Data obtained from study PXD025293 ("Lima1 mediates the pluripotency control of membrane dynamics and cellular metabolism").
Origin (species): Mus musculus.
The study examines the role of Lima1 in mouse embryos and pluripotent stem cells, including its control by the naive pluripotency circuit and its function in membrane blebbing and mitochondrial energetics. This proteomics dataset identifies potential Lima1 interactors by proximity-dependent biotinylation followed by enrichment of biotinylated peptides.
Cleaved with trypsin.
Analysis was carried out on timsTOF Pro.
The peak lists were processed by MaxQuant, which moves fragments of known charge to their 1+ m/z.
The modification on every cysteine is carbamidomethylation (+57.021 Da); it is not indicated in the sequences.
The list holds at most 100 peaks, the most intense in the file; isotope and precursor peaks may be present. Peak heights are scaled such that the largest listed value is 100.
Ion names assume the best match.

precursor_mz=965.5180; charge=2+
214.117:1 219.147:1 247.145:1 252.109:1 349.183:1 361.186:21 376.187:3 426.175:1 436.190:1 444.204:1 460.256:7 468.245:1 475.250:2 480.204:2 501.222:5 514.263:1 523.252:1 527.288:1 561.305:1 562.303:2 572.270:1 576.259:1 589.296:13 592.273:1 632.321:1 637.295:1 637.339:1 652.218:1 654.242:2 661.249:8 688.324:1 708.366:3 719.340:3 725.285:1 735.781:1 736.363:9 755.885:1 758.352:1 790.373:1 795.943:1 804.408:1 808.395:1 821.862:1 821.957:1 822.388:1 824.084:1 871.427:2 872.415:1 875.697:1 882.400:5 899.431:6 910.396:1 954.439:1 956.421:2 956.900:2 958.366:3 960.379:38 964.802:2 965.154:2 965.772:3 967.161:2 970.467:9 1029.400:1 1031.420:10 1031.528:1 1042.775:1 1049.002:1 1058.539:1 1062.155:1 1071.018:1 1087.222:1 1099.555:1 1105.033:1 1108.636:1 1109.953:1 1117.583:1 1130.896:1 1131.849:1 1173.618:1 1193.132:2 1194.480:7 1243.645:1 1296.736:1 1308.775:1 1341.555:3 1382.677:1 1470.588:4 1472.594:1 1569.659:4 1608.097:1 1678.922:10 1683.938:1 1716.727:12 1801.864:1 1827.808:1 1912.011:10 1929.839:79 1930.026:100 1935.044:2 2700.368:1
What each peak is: 1930.03: precursor, 1678.92: y15, 436.19: b4, 822.39: b7, 1108.64: y10, 1308.78: y12, 252.11: b2
Candidate: NHPSWTVTHLAVELGIR [weak] or QVQFNPGQTRASWRVR [very weak]